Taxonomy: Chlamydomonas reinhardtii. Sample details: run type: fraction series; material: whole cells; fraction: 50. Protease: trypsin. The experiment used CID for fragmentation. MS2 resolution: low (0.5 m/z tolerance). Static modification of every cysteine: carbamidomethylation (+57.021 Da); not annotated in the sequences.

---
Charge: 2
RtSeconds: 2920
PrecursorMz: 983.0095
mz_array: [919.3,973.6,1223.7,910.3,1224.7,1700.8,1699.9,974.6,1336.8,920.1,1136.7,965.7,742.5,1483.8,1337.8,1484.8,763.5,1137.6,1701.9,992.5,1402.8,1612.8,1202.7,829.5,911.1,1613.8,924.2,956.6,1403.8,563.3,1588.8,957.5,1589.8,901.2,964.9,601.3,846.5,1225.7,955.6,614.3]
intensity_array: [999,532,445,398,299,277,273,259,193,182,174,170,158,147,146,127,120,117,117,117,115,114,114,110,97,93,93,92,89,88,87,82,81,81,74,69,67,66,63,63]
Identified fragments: 919.3 = y15(2+) | 973.6 = y8 | 1223.7 = y10 | 910.3 = b15(2+) or y15-H2O(2+) | 1224.7 = y10+i | 1700.8 = y14+i | 1699.9 = y14 | 974.6 = y8+i | 1336.8 = y11 | 1136.7 = y9 | 742.5 = b6 | 1483.8 = y12 | 1337.8 = y11+i | 1484.8 = y12+i | 763.5 = y6 | 1137.6 = y9+i | 992.5 = b8 | 1402.8 = b12 | 1612.8 = y13 | 1202.7 = b10 | 829.5 = b7 | 1613.8 = y13+i | 956.6 = y8-NH3 | 1403.8 = b12+i | 563.3 = y4 | 1588.8 = b13 | 1589.8 = b13+i | 601.3 = a5 | 955.6 = y8-H2O
Candidate: KHSEFISYPISLWTEK
Estimated confidence: 0.99
Modifications: none
Chemical formula: C93H137N21O26
Theoretical neutral mass: 1964.0044 Da
Explained intensity: 84%
Bonds covered: 11 of 15
Taxon: Chlamydomonas reinhardtii
Neutral mass: 1964.004 Da